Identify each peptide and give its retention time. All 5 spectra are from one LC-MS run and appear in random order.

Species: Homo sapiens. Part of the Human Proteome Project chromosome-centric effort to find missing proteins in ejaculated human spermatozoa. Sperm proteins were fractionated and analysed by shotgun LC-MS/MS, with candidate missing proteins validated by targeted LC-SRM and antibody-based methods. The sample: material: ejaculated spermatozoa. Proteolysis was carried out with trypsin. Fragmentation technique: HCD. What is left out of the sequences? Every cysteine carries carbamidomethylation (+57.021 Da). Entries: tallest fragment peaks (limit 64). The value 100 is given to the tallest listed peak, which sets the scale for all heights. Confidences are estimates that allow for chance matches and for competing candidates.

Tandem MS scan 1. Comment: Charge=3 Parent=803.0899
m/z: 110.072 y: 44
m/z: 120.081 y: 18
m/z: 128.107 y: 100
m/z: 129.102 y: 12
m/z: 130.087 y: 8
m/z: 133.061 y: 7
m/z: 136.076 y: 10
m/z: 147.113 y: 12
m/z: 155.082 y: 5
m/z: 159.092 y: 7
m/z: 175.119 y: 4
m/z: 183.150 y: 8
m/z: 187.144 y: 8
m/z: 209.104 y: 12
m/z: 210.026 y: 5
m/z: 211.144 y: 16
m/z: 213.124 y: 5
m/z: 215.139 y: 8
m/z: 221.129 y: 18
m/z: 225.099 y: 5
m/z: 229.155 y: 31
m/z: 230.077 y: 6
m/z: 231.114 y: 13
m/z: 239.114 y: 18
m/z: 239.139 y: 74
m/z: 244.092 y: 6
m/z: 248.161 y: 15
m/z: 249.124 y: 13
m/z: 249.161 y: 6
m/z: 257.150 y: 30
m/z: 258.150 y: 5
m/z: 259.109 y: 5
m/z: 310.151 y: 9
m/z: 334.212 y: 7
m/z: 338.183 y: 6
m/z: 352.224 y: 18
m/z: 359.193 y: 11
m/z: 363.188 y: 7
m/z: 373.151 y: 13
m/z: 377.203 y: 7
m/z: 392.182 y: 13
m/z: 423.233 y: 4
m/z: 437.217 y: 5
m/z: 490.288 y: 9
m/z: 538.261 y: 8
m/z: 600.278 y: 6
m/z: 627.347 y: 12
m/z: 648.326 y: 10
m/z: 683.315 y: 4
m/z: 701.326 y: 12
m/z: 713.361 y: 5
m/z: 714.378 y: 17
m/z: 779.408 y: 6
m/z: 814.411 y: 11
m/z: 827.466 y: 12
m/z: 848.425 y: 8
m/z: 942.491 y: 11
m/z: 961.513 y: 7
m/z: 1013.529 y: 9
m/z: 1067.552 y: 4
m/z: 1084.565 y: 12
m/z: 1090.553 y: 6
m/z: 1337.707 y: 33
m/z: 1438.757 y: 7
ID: (ac)-LTLYDIAHTPGVAADLSHIETK
Posterior probability: 99%
Peak identities: {"110.07": "immonium H", "128.11": "a1", "129.10": "y1-18", "130.09": "y1-17", "136.08": "immonium Y", "147.11": "y1", "155.08": "PG internal", "187.14": "TL-28 internal", "209.10": "AH internal", "215.14": "TL internal", "225.10": "SH internal", "229.16": "a2", "239.11": "HT internal", "239.14": "b2-18", "248.16": "y2", "257.15": "b2", "310.15": "AHT internal", "338.18": "LSH internal", "352.22": "b3-18", "359.19": "y3-18", "377.20": "y3", "392.18": "LYD internal", "423.23": "IAHT internal", "437.22": "DIAH internal", "490.29": "y4", "627.35": "y5", "648.33": "b5", "714.38": "y6", "779.41": "y15-18^2+", "827.47": "y7", "942.49": "y8", "1013.53": "y9", "1084.57": "y10", "1337.71": "y13", "1438.76": "y14"}
Retention time: 49.0 min

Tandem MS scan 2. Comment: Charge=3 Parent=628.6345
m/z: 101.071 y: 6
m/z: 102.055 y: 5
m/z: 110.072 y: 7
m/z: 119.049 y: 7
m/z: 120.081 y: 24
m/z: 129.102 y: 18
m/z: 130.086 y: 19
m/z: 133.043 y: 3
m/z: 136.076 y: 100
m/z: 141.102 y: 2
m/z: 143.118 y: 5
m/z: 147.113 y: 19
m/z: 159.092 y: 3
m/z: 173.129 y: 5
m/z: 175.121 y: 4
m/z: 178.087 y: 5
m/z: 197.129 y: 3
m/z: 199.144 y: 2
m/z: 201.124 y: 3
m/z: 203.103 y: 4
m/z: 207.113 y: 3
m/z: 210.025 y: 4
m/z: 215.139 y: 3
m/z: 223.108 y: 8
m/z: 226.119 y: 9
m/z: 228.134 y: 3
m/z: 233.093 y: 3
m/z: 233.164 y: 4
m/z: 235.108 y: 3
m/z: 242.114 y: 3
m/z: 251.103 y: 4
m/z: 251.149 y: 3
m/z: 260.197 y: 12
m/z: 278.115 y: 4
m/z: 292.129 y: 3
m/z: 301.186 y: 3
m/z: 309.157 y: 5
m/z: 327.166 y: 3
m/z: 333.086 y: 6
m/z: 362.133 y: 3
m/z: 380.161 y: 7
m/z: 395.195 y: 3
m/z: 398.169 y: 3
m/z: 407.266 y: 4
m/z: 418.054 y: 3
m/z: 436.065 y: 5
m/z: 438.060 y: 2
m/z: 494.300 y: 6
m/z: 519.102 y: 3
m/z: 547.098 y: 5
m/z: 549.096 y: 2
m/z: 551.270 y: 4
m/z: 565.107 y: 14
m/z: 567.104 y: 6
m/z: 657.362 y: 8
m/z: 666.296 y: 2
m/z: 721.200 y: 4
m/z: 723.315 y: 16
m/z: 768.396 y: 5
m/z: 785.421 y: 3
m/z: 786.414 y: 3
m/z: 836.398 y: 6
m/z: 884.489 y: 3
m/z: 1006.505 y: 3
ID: TTGYPQTEGLLGDCMLK
Posterior probability: 99%
Peak identities: {"101.07": "immonium Q", "102.06": "immonium E", "129.10": "y1-18", "130.09": "y1-17", "133.04": "immonium C(cam)", "136.08": "immonium Y", "147.11": "y1", "203.10": "b2", "226.12": "PQ internal", "242.11": "b3-18", "260.20": "y2", "309.16": "PQT-18 internal", "327.17": "PQT internal", "333.09": "GDC internal", "551.27": "y4", "666.30": "y5", "723.32": "y6", "836.40": "y7", "1006.51": "y9"}
Retention time: 44.1 min

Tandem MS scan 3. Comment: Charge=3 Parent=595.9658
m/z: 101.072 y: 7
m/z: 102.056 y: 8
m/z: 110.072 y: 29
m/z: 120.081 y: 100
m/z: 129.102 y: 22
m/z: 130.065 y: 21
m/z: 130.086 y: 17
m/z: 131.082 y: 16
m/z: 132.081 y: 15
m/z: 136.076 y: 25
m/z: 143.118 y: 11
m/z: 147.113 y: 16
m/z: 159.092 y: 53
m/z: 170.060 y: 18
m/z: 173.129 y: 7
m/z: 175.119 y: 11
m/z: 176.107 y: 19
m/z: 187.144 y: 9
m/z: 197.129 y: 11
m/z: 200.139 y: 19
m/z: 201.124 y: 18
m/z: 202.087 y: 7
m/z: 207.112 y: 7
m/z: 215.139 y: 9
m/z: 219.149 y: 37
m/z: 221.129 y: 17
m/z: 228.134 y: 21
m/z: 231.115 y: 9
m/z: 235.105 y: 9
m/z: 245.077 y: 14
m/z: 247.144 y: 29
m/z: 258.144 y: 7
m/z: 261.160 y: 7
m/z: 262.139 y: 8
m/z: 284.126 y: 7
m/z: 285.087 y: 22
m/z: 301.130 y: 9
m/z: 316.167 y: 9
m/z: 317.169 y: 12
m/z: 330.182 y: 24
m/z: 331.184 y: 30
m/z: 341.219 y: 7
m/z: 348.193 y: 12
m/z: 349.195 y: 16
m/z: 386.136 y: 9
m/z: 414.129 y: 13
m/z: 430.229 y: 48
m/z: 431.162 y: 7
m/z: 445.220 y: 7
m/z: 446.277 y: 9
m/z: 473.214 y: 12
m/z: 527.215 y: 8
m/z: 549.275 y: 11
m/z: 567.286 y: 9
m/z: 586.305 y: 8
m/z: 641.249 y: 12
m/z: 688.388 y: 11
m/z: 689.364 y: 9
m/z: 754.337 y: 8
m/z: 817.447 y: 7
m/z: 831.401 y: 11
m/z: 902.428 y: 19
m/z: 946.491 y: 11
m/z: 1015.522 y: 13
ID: WDEINILATYHPADK
Posterior probability: 99%
Peak identities: {"102.06": "immonium E", "110.07": "immonium H", "129.10": "y1-18", "130.09": "y1-17", "136.08": "immonium Y", "147.11": "y1", "159.09": "immonium W", "262.14": "y2", "284.13": "PAD internal", "341.22": "INI internal", "430.23": "y4", "431.16": "b3", "473.21": "ATYH internal", "549.28": "y5-18", "567.29": "y5", "641.25": "b5-17", "754.34": "b6-17", "831.40": "y7", "902.43": "y8", "1015.52": "y9"}
Retention time: 44.7 min

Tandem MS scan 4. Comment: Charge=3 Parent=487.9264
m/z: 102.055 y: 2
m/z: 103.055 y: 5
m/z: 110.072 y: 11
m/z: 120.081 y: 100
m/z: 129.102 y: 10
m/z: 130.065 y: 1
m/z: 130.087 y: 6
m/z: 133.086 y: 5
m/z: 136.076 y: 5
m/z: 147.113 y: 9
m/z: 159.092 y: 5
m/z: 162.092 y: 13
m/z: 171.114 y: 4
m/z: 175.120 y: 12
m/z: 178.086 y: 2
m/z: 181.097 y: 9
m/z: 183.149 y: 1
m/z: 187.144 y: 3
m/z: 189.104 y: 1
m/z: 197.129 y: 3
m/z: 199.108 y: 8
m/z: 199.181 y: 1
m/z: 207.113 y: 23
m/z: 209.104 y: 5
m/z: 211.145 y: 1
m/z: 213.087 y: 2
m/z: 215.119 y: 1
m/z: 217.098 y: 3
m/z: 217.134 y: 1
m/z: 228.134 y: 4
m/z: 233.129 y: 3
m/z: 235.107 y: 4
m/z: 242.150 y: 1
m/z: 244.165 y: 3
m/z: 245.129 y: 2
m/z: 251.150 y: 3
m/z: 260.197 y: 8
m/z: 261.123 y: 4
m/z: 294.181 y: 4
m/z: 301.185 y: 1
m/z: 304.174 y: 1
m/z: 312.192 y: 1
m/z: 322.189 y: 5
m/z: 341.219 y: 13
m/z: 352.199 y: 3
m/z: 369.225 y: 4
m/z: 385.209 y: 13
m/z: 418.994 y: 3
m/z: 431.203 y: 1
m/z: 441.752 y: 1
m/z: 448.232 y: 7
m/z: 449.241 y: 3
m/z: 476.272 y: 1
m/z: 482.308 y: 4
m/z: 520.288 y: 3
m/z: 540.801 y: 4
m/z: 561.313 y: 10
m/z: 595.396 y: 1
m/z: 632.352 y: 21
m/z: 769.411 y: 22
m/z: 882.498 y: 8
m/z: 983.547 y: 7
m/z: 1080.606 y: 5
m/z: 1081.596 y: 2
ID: FSFPTIHAIWSR
Posterior probability: 99%
Peak identities: {"110.07": "immonium H", "120.08": "immonium F", "159.09": "immonium W", "171.11": "PT-28 internal", "175.12": "y1", "181.10": "PT-18 internal", "199.11": "PT internal", "207.11": "a2", "209.10": "HA internal", "217.10": "b2-18", "235.11": "b2", "245.13": "y2-17", "251.15": "IH internal", "294.18": "PTI-18 internal", "312.19": "PTI internal", "322.19": "IHA internal", "352.20": "TIH internal", "385.21": "y6^2+", "431.20": "y3-17", "441.75": "y7^2+", "448.23": "y3", "520.29": "PTIHA internal", "540.80": "y9^2+", "561.31": "y4", "632.35": "y5", "769.41": "y6", "882.50": "y7", "983.55": "y8", "1080.61": "y9"}
Retention time: 50.1 min

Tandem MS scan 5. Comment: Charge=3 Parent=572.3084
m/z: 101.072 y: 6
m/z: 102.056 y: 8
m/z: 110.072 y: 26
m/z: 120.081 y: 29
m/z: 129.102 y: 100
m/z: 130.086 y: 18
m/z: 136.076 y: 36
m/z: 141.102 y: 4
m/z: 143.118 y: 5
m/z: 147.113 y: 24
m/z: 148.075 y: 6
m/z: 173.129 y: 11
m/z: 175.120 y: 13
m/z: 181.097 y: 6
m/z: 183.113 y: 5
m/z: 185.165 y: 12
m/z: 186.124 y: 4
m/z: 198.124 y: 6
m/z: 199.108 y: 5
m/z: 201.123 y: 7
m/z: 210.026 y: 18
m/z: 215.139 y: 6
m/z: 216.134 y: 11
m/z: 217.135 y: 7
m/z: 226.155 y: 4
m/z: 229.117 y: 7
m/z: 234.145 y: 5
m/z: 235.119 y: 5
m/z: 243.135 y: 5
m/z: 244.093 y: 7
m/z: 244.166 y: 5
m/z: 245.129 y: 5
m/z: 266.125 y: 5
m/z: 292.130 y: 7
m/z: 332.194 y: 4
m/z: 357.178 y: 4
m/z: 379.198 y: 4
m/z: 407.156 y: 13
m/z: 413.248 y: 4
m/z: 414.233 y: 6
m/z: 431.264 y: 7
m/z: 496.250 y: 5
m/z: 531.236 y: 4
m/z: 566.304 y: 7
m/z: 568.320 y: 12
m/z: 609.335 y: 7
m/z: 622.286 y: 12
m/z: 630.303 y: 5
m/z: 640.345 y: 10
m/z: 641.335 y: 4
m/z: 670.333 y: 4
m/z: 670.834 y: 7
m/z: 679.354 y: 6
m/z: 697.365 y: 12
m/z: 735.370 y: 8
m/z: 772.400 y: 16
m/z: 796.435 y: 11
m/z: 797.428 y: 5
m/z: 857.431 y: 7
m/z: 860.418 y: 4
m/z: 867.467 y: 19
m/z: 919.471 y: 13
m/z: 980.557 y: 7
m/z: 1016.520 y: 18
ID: SKYQDLLAVEHQGVK
Posterior probability: 99%
Peak identities: {"101.07": "immonium Q", "102.06": "immonium E", "110.07": "immonium H", "129.10": "y1-18", "130.09": "y1-17", "136.08": "immonium Y", "147.11": "y1", "181.10": "b3-18^2+", "198.12": "b2-18", "199.11": "b2-17", "216.13": "b2", "245.13": "b4-18^2+", "357.18": "QDL internal", "379.20": "b3", "407.16": "YQD internal", "414.23": "y4-17", "431.26": "y4", "566.30": "precursor-18^3+", "568.32": "y5", "622.29": "b5", "679.35": "y6-18", "697.37": "y6", "735.37": "b6", "796.44": "y7", "867.47": "y8", "980.56": "y9"}
Retention time: 28.8 min